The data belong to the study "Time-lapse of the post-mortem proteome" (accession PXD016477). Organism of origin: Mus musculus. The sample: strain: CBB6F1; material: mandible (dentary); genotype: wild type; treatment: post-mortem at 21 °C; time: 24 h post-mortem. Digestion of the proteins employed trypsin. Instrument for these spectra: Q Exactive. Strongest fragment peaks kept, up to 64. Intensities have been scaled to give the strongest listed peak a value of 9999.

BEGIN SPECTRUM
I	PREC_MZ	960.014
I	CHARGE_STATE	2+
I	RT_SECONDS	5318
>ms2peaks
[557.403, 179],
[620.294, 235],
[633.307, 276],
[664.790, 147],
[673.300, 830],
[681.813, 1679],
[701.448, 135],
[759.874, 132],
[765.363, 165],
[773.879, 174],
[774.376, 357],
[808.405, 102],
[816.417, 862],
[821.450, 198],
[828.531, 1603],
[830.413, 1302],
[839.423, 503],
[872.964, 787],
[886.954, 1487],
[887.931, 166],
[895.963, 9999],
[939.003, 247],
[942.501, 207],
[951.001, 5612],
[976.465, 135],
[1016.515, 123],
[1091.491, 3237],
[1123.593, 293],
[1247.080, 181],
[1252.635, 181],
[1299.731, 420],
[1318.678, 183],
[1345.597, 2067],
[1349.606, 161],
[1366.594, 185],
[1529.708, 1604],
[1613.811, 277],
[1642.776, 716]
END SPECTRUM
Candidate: YNWRENLDRDIALLK - confident
Molecular formula: C86H135N25O25
Theoretical neutral mass: 1918.0061 Da
Share of listed intensity explained: 56%
From protein: Prothrombin (F2, P19221)
Residues: 450-464
Taxon: Mus musculus
Order not fixed by the main ion series: Y1-N2, W3-R4, E5-L7, R9-D10, I11-A12
Marked peaks: 557.40 = y5 | 620.29 = b4 | 673.30 = b10-NH3++ | 681.81 = b10++ | 765.36 = b12-NH3++ | 773.88 = b12++ | 821.45 = y13++ | 828.53 = y7 | 830.41 = b13++ | 886.95 = b14++ | 951.00 = precursor-H2O++ | 976.47 = b7 | 1091.49 = b8 | 1299.73 = y11 | 1345.60 = b10-NH3 | 1529.71 = b12-NH3